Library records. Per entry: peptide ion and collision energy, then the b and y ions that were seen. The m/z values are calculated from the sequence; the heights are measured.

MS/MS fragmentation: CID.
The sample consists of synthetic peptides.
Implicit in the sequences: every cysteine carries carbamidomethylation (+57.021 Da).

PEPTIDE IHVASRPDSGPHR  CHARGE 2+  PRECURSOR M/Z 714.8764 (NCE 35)
251.150 ... 4% b2
312.178 ... 1% y2
350.219 ... 5% b3
381.224 ... 1% b7++
409.231 ... 1% y3
421.256 ... 1% b4
466.252 ... 2% y4
504.752 ... 1% y9++
508.288 ... 2% b5
540.271 ... 2% y10++
553.284 ... 90% y5
589.805 ... 4% y11++
658.334 ... 1% y12++
664.389 ... 9% b6
668.311 ... 3% y6
761.442 ... 1% b7
765.364 ... 12% y7
876.469 ... 100% b8
921.465 ... 1% y8
963.501 ... 2% b9
1008.497 ... 1% y9
1020.522 ... 4% b10
1079.534 ... 1% y10
1117.575 ... 1% b11
1178.603 ... 1% y11
1254.634 ... 21% b12

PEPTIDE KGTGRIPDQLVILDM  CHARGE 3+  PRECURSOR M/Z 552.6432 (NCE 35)
186.124 ... 1% b2
265.085 ... 23% y2
287.171 ... 1% b3
307.193 ... 1% b6++
378.169 ... 9% y3
413.233 ... 1% b8++
491.253 ... 8% y4
500.294 ... 1% b5
533.804 ... 5% b10++
583.338 ... 22% b11++
590.322 ... 1% y5
613.378 ... 1% b6
639.880 ... 47% b12++
685.379 ... 1% y12++
696.422 ... 82% b13++
703.406 ... 1% y6
710.431 ... 1% b7
735.903 ... 1% y13++
753.936 ... 100% b14++
764.414 ... 1% y14++
825.458 ... 1% b8
831.464 ... 1% y7
953.516 ... 1% b9
1043.544 ... 1% y9
1165.669 ... 1% b11

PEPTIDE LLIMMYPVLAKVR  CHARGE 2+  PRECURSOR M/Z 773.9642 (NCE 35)
227.175 ... 6% b2
274.187 ... 1% y2
340.259 ... 12% b3
343.240 ... 1% y6++
391.766 ... 4% y7++
402.282 ... 4% y3
471.300 ... 6% b4
473.298 ... 12% y8++
473.319 ... 12% y4
538.818 ... 10% y9++
586.404 ... 17% y5
602.340 ... 9% b5
604.338 ... 23% y10++
637.374 ... 2% b11++
660.880 ... 62% y11++
685.472 ... 4% y6
686.908 ... 1% b12++
717.422 ... 9% y12++
765.404 ... 8% b6
782.525 ... 100% y7
862.457 ... 1% b7
945.588 ... 73% y8
961.525 ... 2% b8
1074.609 ... 1% b9
1076.629 ... 44% y9
1145.646 ... 1% b10
1207.669 ... 27% y10
1273.741 ... 1% b11
1320.753 ... 9% y11
1372.809 ... 5% b12

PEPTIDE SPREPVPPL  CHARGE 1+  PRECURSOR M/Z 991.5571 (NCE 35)
326.207 ... 37% y3
341.193 ... 15% b3
425.276 ... 4% y4
470.236 ... 35% b4
522.329 ... 3% y5
567.289 ... 5% b5
651.371 ... 5% y6
666.357 ... 57% b6
763.410 ... 4% b7
807.472 ... 100% y7
860.462 ... 41% b8
904.525 ... 8% y8

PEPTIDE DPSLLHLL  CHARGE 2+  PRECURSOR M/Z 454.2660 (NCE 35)
132.102 ... 7% y1
213.087 ... 39% b2
245.186 ... 40% y2
248.168 ... 1% y4++
300.119 ... 20% b3
332.177 ... 13% b6++
348.226 ... 24% y6++
382.245 ... 36% y3
388.719 ... 82% b7++
396.753 ... 46% y7++
413.203 ... 20% b4
495.329 ... 100% y4
526.287 ... 12% b5
608.413 ... 22% y5
663.346 ... 89% b6
695.445 ... 48% y6
776.430 ... 33% b7
792.498 ... 2% y7

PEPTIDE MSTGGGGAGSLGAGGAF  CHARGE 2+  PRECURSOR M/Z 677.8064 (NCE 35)
219.080 ... 1% b2
237.123 ... 6% y2
294.145 ... 5% y3
320.127 ... 2% b3
351.166 ... 20% y4
377.149 ... 3% b4
422.203 ... 8% y5
434.170 ... 5% b5
479.225 ... 75% y6
491.192 ... 3% b6
548.213 ... 7% b7
592.309 ... 22% y7
619.250 ... 32% b8
736.362 ... 36% y9
763.304 ... 14% b10
807.400 ... 10% y10
864.421 ... 10% y11
876.388 ... 100% b11
921.442 ... 7% y12
933.409 ... 22% b12
978.464 ... 8% y13
1004.447 ... 43% b13
1035.485 ... 12% y14
1061.468 ... 10% b14
1118.490 ... 18% b15
1136.533 ... 1% y15
1189.527 ... 36% b16
1223.565 ... 1% y16

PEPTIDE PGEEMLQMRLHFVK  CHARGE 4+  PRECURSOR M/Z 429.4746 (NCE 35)
147.113 ... 3% y1
155.081 ... 2% b2
177.441 ... 1% y4+++
197.128 ... 1% y3++
215.136 ... 1% y5+++
246.181 ... 3% y2
265.658 ... 1% y4++
267.169 ... 1% y6+++
284.124 ... 6% b3
310.850 ... 2% y7+++
322.200 ... 1% y5++
353.536 ... 9% y8+++
391.230 ... 17% y9+++
393.250 ... 10% y3
400.250 ... 5% y6++
413.167 ... 30% b4
434.911 ... 3% y10+++
441.550 ... 6% b11+++
465.771 ... 37% y7++
490.572 ... 5% b12+++
520.939 ... 32% y12+++
523.595 ... 3% b13+++
529.800 ... 100% y8++
530.309 ... 78% y4
536.749 ... 2% b9++
544.207 ... 47% b5
586.342 ... 50% y9++
593.291 ... 2% b10++
643.393 ... 2% y5
651.862 ... 7% y10++
657.291 ... 6% b6
661.821 ... 5% b11++
716.384 ... 13% y11++
735.355 ... 1% b12++
785.350 ... 1% b7
799.494 ... 1% y6
930.534 ... 1% y7
1058.593 ... 1% y8
1072.491 ... 1% b9

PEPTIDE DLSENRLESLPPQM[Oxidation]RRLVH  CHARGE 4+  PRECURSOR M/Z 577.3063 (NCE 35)
227.482 ... 1% y5+++
229.118 ... 35% b2
276.494 ... 1% y6+++
316.150 ... 7% b3
319.180 ... 1% y7+++
351.531 ... 1% y8+++
358.172 ... 5% b6++
368.229 ... 1% y3
383.882 ... 23% y9+++
414.714 ... 8% b7++
445.193 ... 3% b4
450.587 ... 4% y11+++
478.266 ... 2% y7++
479.235 ... 21% b8++
493.601 ... 7% y12+++
522.751 ... 13% b9++
524.330 ... 11% y4
526.793 ... 8% y8++
559.236 ... 47% b5
583.330 ... 3% y14+++
594.965 ... 2% b15+++
621.344 ... 63% y15+++
631.861 ... 13% y10++
675.377 ... 100% y11++
676.346 ... 29% b12++
680.431 ... 6% y5
684.693 ... 6% b17+++
715.337 ... 7% b6
717.716 ... 15% b18+++
739.898 ... 55% y12++
740.376 ... 55% b13++
796.440 ... 22% y13++
827.467 ... 1% y6
828.421 ... 4% b7
874.491 ... 1% y14++
955.525 ... 1% y7
957.464 ... 3% b8
996.034 ... 1% y16++
1026.536 ... 4% b17++
1044.496 ... 5% b9
1052.578 ... 1% y8
1157.580 ... 2% b10
1478.790 ... 1% y12